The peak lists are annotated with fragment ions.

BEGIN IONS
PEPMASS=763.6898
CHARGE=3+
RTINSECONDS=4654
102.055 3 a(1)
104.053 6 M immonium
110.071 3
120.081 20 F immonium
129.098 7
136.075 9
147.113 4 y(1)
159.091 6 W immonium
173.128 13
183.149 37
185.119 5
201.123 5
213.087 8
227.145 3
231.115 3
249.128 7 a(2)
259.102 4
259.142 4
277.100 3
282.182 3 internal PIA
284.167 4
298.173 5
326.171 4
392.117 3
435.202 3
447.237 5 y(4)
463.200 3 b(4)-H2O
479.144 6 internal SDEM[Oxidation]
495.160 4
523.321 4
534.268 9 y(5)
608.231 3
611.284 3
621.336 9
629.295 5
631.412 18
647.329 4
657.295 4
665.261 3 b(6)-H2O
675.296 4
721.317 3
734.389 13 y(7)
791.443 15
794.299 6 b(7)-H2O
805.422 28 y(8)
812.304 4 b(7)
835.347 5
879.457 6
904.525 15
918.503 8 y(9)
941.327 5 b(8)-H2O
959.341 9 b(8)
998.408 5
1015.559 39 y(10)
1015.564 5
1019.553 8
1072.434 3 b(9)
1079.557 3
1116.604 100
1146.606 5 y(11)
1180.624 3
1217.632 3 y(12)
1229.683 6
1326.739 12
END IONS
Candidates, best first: {"EFGFSDEM[Oxidation]IAMPIASLSGGWK": "99%"}
PTMs: oxidation on M8; Molecular formula: C103H153N23O32S2; Intensity explained: 35%

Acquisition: The sample was digested using trypsin.